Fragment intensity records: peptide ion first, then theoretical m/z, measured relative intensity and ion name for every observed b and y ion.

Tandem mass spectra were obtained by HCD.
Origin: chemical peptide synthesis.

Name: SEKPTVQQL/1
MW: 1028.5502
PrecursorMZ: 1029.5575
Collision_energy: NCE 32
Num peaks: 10
260.160 13 y2
345.177 10 b3
388.219 12 y3
442.230 6 b4
543.277 13 b5
642.346 56 b6
685.388 100 y6
770.404 24 b7
813.483 32 y7
898.463 21 b8

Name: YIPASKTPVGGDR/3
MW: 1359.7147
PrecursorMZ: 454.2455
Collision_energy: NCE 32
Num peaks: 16
175.119 18 y1
277.155 11 b2
300.659 17 y6 2+
347.167 3 y3
351.182 2 y7 2+
404.189 53 y4
415.230 3 y8 2+
458.746 9 y9 2+
494.265 21 y10 2+
503.257 17 y5
542.791 52 y11 2+
600.310 100 y6
701.358 44 y7
829.453 9 y8
916.485 21 y9
987.522 8 y10

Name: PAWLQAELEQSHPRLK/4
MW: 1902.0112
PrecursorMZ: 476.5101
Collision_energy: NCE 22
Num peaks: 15
355.176 11 b3
369.880 6 y9 3+
433.254 6 y7 2+
436.574 9 y11 3+
468.261 32 b4
479.260 2 y12 3+
497.775 31 y8 2+
513.351 6 y4
554.317 77 y9 2+
596.319 21 b5
618.838 54 y10 2+
654.357 100 y11 2+
667.356 13 b6
718.386 3 y12 2+
796.399 7 b7

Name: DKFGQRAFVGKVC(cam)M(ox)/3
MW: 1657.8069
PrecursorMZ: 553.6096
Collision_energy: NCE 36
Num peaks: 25
166.053 28 y1
244.129 28 b2
326.084 62 y2
355.172 3 y6 2+
366.693 2 b6 2+
391.198 15 b3
402.212 2 b7 2+
425.152 10 y3
448.219 1 b4
475.746 3 b8 2+
525.280 3 b9 2+
542.276 5 y9 2+
553.791 6 b10 2+
606.305 5 y10 2+
610.269 17 y5
617.838 6 b11 2+
634.816 64 y11 2+
667.372 7 b12 2+
708.350 100 y12 2+
709.337 26 y6
732.379 2 b6
747.388 2 b13 2+
856.406 2 y7
927.443 2 y8
950.484 2 b8

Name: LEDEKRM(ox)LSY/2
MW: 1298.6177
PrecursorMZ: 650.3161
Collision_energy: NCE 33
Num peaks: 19
182.081 59 y1
243.134 100 b2
269.113 63 y2
358.161 41 b3
407.218 11 y6 2+
459.721 22 b7 2+
471.739 41 y7 2+
487.203 15 b4
516.263 19 b8 2+
529.253 63 y8 2+
559.779 37 b9 2+
593.774 59 y9 2+
685.334 26 y5
771.400 15 b6
813.429 33 y6
918.435 19 b7
942.471 26 y7
1057.498 67 y8
1186.541 19 y9

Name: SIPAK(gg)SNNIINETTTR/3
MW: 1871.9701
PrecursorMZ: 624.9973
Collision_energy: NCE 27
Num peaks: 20
175.119 2 y1
201.123 16 b2
276.167 2 y2
361.177 3 y6 2+
377.214 5 y3
417.719 4 y7 2+
478.262 15 y4
607.305 13 y5
721.348 68 y6
752.889 6 y12 2+
788.408 3 y13 2+
812.426 1 b7
834.432 51 y7
836.934 100 y14 2+
926.469 1 b8
947.516 4 y8
1039.553 1 b9
1061.559 2 y9
1175.601 2 y10
1262.634 6 y11

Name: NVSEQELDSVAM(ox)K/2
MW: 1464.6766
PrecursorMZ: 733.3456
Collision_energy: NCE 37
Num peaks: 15
147.113 19 y1
214.119 100 b2
294.148 47 y2
301.151 16 b3
365.185 78 y3
430.193 4 b4
464.254 17 y4
551.286 45 y5
666.313 39 y6
687.294 3 b6
779.397 29 y7
908.439 23 y8
1036.498 8 y9
1165.541 4 y10
1252.573 22 y11

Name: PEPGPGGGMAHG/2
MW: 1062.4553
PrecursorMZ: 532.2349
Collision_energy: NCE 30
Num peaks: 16
213.098 6 y2
227.103 44 b2
284.135 2 y3
342.150 29 y8 2+
370.661 11 y9 2+
381.177 3 b4
419.187 100 y10 2+
472.197 3 y5
483.709 2 y11 2+
529.219 3 y6
586.240 6 y7
683.293 16 y8
740.314 16 y9
837.367 63 y10
851.372 2 b10
966.410 1 y11

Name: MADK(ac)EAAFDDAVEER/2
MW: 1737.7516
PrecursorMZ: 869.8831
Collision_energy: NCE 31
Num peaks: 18
175.119 17 y1
203.085 9 b2
304.162 18 y2
318.112 7 b3
433.204 19 y3
488.217 15 b4
532.273 8 y4
603.310 35 y5
617.260 11 b5
688.297 8 b6
718.337 28 y6
833.364 30 y7
980.432 74 y8
1051.469 79 y9
1122.506 100 y10
1251.549 51 y11
1421.654 9 y12
1536.681 7 y13

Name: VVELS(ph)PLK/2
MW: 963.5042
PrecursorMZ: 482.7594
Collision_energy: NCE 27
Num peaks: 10
147.113 61 y1
199.144 51 b2
260.197 8 y2
328.187 7 b3
357.250 21 y3
433.225 14 y7 2+
524.248 11 y4
637.332 22 y5
766.375 100 y6
865.443 45 y7